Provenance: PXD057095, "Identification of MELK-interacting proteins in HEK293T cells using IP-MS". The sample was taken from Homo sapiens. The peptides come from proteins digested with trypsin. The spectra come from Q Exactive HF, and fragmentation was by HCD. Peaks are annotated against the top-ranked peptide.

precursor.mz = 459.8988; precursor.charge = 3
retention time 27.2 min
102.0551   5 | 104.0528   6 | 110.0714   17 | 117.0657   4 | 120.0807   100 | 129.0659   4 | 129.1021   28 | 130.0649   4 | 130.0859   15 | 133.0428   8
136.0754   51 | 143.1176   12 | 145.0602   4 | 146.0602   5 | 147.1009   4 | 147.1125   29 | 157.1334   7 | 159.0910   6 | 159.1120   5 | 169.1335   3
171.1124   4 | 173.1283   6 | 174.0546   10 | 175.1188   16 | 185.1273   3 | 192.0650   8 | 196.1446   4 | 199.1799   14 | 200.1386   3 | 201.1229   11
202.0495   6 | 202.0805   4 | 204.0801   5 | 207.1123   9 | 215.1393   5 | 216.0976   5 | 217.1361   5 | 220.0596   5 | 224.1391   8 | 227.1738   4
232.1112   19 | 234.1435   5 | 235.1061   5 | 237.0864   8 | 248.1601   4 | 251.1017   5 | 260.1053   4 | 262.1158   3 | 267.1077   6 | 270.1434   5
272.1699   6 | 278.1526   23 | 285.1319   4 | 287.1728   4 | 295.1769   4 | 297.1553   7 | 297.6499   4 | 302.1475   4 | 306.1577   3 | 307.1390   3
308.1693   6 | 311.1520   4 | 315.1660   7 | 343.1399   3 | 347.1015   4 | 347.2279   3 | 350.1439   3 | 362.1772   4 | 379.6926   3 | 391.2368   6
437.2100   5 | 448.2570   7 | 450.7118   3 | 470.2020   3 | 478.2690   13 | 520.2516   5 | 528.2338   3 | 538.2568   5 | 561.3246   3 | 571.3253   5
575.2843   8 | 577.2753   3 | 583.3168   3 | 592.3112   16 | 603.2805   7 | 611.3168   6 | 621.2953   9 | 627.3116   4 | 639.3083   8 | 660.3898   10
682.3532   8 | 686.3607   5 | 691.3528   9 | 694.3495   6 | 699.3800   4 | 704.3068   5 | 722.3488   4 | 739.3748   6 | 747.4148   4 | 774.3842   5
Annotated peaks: {"147.11": "y1", "278.15": "y2", "391.24": "y3", "478.27": "y4", "592.31": "y5", "739.37": "y6", "171.11": "b2", "308.17": "b3", "437.21": "b4", "538.26": "b5", "639.31": "b6", "450.71": "b8^2", "129.10": "y1-H2O", "130.09": "y1-NH3", "575.28": "y5-NH3", "722.35": "y6-NH3", "520.25": "b5-H2O", "621.30": "b6-H2O", "311.15": "b6-H2O^2", "143.12": "a2", "611.32": "a6", "297.16": "internal NSI-H2O", "315.17": "internal NSI", "102.06": "immonium E", "104.05": "immonium M", "110.07": "immonium H", "120.08": "immonium F"}
Rank 1: GIHETTFNSIMK [99%]
Formula: C60H96N16O19S
Precursor mass error: -0.9 ppm
Observed mass: 1376.675 Da
Peptide ends: one end was not made by the enzyme